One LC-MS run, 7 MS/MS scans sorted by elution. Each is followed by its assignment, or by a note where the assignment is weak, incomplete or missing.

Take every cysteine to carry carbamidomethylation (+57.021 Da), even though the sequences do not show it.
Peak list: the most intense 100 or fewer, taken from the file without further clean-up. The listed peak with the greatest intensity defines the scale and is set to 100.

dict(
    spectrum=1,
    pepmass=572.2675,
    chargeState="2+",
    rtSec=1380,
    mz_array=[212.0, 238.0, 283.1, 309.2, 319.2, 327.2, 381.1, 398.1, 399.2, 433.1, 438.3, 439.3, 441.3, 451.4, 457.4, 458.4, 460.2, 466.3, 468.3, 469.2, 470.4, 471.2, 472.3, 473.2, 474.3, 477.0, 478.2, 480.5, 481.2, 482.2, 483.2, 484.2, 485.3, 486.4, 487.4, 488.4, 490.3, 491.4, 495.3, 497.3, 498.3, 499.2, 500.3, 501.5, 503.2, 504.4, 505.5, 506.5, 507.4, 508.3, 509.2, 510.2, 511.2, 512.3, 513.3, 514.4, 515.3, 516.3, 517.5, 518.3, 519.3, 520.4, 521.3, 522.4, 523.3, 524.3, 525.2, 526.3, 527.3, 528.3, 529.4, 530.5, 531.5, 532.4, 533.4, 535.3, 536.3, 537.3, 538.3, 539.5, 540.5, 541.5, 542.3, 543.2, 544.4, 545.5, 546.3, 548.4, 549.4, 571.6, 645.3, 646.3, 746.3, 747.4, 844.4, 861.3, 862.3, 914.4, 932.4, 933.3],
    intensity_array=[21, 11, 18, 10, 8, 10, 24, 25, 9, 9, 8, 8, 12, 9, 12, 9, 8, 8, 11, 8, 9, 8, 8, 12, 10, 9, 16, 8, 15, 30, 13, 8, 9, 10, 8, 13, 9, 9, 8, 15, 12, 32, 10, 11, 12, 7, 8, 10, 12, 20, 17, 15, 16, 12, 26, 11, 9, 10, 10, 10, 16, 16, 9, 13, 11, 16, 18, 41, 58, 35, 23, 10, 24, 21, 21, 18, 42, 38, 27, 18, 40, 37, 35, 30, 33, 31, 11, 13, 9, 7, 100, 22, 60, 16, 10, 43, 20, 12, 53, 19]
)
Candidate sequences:
#1 [Delta:H(2)C(2)]-ANADTPNDATK: 65%
Marked peaks: 212.0 is b2; 283.1 is b3; 319.2 is y3; 381.1 is b4-NH3; 398.1 is b4; 399.2 is b4 M+1; 481.2 is b5-H2O; 499.2 is b5; 500.3 is b5 M+1; 645.3 is y6; 646.3 is y6 M+1; 746.3 is y7; 747.4 is y7 M+1; 844.4 is y8-NH3; 861.3 is y8; 862.3 is y8 M+1; 914.4 is y9-H2O; 932.4 is y9; 933.3 is y9 M+1

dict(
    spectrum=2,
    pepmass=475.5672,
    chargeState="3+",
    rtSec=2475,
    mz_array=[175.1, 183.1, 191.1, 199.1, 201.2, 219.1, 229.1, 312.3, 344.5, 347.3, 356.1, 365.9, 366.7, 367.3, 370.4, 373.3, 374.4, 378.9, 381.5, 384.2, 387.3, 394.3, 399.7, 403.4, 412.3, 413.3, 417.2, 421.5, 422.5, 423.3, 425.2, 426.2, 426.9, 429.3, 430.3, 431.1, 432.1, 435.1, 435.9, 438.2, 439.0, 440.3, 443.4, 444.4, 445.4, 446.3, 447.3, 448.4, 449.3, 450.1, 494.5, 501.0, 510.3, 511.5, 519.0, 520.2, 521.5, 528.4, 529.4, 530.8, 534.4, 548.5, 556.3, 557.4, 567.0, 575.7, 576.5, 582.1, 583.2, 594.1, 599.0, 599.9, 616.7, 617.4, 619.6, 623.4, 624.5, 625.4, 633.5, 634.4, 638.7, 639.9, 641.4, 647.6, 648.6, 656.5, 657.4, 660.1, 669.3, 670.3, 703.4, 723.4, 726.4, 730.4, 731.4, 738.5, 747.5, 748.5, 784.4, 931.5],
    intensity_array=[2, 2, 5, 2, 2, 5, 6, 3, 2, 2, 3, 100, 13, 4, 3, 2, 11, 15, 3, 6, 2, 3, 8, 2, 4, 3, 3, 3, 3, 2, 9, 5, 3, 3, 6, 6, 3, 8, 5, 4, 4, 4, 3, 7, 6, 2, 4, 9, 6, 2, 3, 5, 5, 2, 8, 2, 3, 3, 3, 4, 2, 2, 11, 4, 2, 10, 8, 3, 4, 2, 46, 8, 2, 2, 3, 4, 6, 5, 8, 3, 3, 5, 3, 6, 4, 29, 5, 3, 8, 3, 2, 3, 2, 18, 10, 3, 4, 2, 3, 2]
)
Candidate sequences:
#1 IDHKFDLMYS[Formyl]K: 90%
Marked peaks: 229.1 is b2; 365.9 is b3; 366.7 is b3 M+1; 378.9 is b6 2+; 399.7 is y9 3+; 425.2 is y3; 556.3 is y4; 557.4 is y4 M+1; 599.0 is y9 2+; 641.4 is b5; 656.5 is y10 2+; 669.3 is y5; 670.3 is y5 M+1; 784.4 is y6; 931.5 is y7

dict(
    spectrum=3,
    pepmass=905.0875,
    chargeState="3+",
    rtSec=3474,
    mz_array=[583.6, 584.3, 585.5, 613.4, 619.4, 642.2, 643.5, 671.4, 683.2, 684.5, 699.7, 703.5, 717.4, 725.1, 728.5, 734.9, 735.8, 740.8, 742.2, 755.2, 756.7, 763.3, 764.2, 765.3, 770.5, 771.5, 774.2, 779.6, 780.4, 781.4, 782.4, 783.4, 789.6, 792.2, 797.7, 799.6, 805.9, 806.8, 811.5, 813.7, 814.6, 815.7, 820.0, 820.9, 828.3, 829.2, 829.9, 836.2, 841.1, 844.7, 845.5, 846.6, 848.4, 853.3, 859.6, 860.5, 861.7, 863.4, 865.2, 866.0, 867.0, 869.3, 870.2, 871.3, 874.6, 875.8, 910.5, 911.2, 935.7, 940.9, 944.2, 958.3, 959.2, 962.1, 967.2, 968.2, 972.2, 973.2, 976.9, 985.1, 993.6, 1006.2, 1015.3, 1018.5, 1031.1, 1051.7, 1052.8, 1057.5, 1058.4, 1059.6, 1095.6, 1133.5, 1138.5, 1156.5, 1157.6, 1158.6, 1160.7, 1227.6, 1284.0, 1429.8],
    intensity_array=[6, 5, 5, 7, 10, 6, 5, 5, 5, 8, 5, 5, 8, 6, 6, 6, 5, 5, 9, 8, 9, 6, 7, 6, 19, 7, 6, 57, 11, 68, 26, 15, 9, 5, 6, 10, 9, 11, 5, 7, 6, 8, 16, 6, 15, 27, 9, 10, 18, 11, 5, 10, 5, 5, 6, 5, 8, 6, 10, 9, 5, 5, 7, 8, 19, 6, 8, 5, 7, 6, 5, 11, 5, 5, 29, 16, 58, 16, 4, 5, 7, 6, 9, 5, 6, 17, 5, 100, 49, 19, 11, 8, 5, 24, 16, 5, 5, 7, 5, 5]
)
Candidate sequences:
#1 [Formyl]-AYHEQLSVSEISNAVFEPASM[Oxidation]MTK: 30%
#2 [Formyl]-AYHEQLSVSEISNAVFEPASMM[Oxidation]TK: 25%
#3 AYHEQLSVS[Formyl]EISNAVFEPASMM[Oxidation]TK: 10%
#4 AYHEQLS[Formyl]VSEISNAVFEPASMM[Oxidation]TK: 5%
Marked peaks (first sequence): 613.4 is y5; 671.4 is y12 2+; 684.5 is y6; 770.5 is b6 or b14-H2O 2+; 779.6 is b14 2+; 781.4 is y7; 782.4 is y7 M+1; 820.0 is b15-H2O 2+; 829.2 is b15 2+; 836.2 is y15 2+; 910.5 is y8; 967.2 is b17 2+; 972.2 is y18 2+; 1057.5 is y9; 1058.4 is y9 M+1; 1156.5 is y10; 1227.6 is y11

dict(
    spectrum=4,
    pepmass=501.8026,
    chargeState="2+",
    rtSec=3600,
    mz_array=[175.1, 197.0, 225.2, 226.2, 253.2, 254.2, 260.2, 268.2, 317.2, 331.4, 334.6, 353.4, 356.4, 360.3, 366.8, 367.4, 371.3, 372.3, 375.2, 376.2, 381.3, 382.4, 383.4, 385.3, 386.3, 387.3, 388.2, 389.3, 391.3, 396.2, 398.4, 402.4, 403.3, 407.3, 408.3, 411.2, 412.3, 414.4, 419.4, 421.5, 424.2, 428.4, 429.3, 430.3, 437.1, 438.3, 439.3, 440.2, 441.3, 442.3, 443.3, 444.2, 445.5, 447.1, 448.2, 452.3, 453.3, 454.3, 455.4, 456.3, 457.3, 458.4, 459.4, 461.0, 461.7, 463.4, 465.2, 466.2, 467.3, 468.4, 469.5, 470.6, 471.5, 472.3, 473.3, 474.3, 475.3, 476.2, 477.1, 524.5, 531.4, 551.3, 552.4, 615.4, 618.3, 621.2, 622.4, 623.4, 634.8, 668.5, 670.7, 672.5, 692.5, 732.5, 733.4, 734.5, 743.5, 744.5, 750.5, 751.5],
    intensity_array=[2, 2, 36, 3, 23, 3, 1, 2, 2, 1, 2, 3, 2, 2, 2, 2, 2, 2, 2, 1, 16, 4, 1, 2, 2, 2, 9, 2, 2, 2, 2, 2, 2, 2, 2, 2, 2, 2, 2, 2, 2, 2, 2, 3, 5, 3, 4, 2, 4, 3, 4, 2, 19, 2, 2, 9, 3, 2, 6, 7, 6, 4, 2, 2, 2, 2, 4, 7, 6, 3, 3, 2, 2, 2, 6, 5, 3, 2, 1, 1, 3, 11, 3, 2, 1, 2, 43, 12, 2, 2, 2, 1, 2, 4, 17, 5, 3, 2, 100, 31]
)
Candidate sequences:
#1 [Delta:H(2)C(2)]-LLQAYGALK: 80%
Marked peaks: 225.2 is a2; 253.2 is b2; 353.4 is a3; 381.3 is b3; 382.4 is b3 M+1; 388.2 is y4; 389.3 is y4 M+1; 452.3 is b4; 453.3 is b4 M+1; 551.3 is y5; 552.4 is y5 M+1; 622.4 is y6; 623.4 is y6 M+1; 733.4 is y7-NH3; 734.5 is y7-NH3 M+1; 743.5 is b7; 750.5 is y7; 751.5 is y7 M+1

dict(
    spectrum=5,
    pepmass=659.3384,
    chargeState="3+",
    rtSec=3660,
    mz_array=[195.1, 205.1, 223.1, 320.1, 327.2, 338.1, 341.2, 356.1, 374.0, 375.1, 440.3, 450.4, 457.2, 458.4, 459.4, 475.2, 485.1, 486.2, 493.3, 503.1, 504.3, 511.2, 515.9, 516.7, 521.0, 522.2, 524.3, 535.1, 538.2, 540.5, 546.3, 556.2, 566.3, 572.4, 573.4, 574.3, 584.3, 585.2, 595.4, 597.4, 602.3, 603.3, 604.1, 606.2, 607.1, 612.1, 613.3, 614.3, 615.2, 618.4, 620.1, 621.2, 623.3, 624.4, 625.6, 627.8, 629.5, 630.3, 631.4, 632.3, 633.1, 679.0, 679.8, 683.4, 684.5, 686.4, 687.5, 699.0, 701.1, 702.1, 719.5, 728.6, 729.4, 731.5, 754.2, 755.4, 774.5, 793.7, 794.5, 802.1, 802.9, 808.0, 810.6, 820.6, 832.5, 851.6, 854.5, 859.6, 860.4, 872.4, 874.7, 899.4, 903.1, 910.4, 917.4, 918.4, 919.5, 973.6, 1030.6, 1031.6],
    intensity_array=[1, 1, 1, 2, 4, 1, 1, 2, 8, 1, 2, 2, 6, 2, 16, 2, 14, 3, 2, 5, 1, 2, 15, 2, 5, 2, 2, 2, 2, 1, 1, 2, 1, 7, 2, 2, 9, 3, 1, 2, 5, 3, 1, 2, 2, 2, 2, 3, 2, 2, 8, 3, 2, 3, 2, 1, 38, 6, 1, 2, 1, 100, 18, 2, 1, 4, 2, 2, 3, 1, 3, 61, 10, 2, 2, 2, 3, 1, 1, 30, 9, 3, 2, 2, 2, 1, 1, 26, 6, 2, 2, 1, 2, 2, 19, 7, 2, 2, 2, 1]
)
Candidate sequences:
#1 [Acetyl]-ESDFVVNILPGTEETKR: 85%
Marked peaks: 374.0 is b3; 375.1 is b3 M+1; 459.4 is y8 2+; 503.1 is b4-H2O; 504.3 is b4-H2O M+1; 515.9 is y9 2+; 521.0 is b4; 522.2 is b4 M+1; 572.4 is y10 2+; 620.1 is b5; 621.2 is b5 M+1; 629.5 is y11 2+; 679.0 is y12 2+; 728.6 is y13 2+; 802.1 is y14 2+; 859.6 is y15 2+; 917.4 is y8; 918.4 is y8 M+1

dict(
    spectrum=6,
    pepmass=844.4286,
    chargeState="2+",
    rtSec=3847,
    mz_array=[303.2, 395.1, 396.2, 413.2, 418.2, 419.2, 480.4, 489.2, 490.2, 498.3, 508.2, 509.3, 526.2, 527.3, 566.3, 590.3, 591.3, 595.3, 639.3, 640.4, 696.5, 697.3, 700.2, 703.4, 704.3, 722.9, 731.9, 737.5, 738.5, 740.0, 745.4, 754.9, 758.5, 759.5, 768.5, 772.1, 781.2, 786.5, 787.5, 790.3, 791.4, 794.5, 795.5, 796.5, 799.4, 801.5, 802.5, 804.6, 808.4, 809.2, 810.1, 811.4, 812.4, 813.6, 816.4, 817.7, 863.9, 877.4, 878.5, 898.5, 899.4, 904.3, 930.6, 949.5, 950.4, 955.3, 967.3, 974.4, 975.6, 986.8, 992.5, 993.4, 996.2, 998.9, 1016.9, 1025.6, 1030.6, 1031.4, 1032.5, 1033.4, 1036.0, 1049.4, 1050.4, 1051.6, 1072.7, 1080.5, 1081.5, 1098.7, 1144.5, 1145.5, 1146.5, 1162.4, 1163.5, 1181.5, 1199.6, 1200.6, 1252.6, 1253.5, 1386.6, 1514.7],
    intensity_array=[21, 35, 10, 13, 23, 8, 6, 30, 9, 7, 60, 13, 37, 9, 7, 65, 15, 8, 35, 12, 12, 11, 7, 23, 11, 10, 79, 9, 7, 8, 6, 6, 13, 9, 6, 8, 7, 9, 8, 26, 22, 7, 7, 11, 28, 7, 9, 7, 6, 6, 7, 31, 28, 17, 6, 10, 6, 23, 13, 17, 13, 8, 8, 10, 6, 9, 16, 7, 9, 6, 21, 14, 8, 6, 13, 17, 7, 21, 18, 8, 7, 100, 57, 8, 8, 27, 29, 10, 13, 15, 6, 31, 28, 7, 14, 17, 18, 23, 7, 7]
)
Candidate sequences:
#1 [Delta:H(2)C(2)]-ALDSLLGDSSLTADQR: 90%
Marked peaks: 303.2 is y2; 395.1 is b4-H2O; 396.2 is b4-H2O M+1; 413.2 is b4; 418.2 is y3; 419.2 is y3 M+1; 489.2 is y4; 490.2 is y4 M+1; 498.3 is a5; 508.2 is b5-H2O; 509.3 is b5-H2O M+1; 526.2 is b5; 527.3 is b5 M+1; 590.3 is y5; 591.3 is y5 M+1; 639.3 is b6; 640.4 is b6 M+1; 696.5 is b7; 703.4 is y6; 704.3 is y6 M+1; 790.3 is y7; 811.4 is b8; 877.4 is y8; 878.5 is y8 M+1; 898.5 is b9; 974.4 is y9-H2O; 992.5 is y9; 993.4 is y9 M+1; 1031.4 is y10-H2O; 1049.4 is y10; 1050.4 is y10 M+1; 1080.5 is b11-H2O; 1098.7 is b11; 1144.5 is y11-H2O; 1145.5 is y11-NH3; 1146.5 is y11-NH3 M+1; 1162.4 is y11; 1163.5 is y11 M+1; 1181.5 is b12-H2O; 1199.6 is b12; 1252.6 is b13-H2O

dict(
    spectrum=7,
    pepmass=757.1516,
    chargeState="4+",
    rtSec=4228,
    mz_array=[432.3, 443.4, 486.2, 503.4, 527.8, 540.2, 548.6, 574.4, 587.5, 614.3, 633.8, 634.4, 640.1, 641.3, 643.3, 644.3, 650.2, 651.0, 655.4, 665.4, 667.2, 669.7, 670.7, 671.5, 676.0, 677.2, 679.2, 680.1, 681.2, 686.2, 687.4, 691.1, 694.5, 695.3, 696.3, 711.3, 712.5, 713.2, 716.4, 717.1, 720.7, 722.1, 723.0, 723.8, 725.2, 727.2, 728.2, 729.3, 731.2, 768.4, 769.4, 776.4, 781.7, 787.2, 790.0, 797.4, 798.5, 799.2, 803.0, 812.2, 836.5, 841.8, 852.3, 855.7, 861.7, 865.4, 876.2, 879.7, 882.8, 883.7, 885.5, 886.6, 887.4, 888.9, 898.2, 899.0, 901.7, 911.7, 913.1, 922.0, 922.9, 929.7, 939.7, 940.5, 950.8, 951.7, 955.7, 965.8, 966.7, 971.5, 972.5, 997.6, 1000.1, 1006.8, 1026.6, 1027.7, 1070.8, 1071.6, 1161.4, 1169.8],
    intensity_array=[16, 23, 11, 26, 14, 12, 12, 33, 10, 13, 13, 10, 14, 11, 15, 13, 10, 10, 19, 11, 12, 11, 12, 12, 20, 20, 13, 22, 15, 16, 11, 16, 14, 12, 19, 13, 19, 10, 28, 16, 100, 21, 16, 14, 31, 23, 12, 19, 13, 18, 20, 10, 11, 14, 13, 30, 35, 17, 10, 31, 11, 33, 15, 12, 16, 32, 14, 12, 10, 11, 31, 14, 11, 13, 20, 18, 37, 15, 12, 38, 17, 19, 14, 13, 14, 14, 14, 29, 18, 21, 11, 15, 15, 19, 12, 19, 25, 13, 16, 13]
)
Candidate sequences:
#1 GAPISDVFAIGDCAANEKLPLPTLAAVASR via the M+1 peak: 80%
Marked peaks: 432.3 is y4; 503.4 is y5; 574.4 is y6; 687.4 is y7; 861.7 is y17 2+; 885.5 is y9; 886.6 is y9 M+1; 965.8 is b19 2+; 971.5 is b10; 972.5 is b10 M+1; 1027.7 is y20 2+; 1070.8 is b21 2+; 1169.8 is b23 2+

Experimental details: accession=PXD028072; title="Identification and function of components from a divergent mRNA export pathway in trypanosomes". Sample origin: Trypanosoma cruzi Dm28c. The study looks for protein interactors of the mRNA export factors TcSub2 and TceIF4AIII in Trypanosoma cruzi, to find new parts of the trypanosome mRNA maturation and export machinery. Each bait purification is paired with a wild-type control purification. The sample: strain: Dm28c; genotype: wild type. The peptides result from digestion with trypsin. Instrument of acquisition: LTQ Orbitrap XL ETD. Expect fragment mass errors of up to 0.5 m/z.